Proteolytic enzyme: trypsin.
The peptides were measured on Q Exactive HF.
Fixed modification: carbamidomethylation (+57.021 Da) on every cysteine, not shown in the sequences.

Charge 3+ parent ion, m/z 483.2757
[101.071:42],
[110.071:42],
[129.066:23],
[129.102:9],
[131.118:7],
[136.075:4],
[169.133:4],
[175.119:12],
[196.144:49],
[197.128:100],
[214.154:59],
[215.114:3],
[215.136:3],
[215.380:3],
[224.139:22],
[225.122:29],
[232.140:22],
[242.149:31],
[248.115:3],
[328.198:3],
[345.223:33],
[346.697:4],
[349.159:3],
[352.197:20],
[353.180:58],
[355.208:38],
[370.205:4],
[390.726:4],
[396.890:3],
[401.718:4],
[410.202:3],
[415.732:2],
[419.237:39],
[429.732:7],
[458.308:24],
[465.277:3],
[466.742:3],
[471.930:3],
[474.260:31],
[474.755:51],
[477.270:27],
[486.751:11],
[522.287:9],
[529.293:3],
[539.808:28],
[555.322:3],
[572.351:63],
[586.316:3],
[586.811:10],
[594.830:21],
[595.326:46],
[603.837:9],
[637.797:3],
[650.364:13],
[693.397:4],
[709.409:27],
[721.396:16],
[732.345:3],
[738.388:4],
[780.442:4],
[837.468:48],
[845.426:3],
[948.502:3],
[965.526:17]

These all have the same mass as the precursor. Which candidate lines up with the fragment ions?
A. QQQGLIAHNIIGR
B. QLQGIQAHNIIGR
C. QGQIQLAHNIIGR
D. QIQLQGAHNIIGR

(D)

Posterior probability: 0.99
Annotation: 101.071 [a1], 110.071 [immonium H], 129.066 [internal-GA], 175.119 [y1], 214.154 [a2], 215.114 [y2-NH3], 224.139 [b2-H2O], 225.122 [b2-NH3], 232.140 [y2], 242.149 [b2], 328.198 [y3-NH3], 345.223 [y3], 346.697 [y6-NH3 2+], 352.197 [b3-H2O], 353.180 [b3-NH3], 355.208 [y6 2+], 370.205 [b3], 390.726 [y7 2+], 419.237 [y8 2+], 429.732 [b8-H2O 2+], 458.308 [y4], 465.277 [b4-H2O], 474.755 [y9-NH3 2+], 477.270 [precursor-H2O 3+], 486.751 [b9-H2O 2+], 539.808 [y10 2+], 555.322 [y5-NH3], 572.351 [y5], 595.326 [y11-NH3 2+], 603.837 [y11 2+], 650.364 [b6-H2O], 709.409 [y6], 721.396 [b7-H2O], 780.442 [y7], 837.468 [y8], 948.502 [y9-NH3], 965.526 [y9]